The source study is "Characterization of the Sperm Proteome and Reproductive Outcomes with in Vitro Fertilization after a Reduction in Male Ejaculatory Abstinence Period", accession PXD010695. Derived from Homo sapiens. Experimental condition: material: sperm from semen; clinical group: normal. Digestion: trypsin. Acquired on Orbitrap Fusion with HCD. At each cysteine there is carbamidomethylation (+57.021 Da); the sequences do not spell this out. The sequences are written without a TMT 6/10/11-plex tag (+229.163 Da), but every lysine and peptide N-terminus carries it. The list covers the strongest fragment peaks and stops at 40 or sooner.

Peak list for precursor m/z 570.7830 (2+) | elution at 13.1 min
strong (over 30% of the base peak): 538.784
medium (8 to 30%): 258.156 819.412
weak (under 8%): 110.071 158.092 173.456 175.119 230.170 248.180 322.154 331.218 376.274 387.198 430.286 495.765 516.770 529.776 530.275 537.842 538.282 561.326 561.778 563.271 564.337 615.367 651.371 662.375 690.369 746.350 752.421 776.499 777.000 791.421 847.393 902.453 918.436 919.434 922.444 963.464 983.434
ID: TVMEEM(ox)R
Match confidence: near certain, 99%
Also possible: none
Elemental formula: C43[13C]4H82N11[15N]O16S2
Precursor error: -0.3 ppm
Share of listed intensity explained: 73%
Protein match: Cysteine--tRNA ligase, cytoplasmic (CARS1, P49589)
Species: Homo sapiens
Neutral mass: 1139.551 Da
Order not shown by the fragments: none
Ions assigned:
- y1-NH3, 158.092
- y1, 175.119
- whole tag, 230.170
- y2-CH4SO, 258.156
- y2, 322.154
- b1, 331.218
- y3-CH4SO, 387.198
- b2, 430.286
- p-CH4SO^2+, 538.784
- b3, 561.326
- p-H2O^2+, 561.778
- a4, 662.375
- b4, 690.369
- y6-CH4SO, 746.350
- a5, 791.421
- b5, 819.412
- b6-CH4SO, 902.453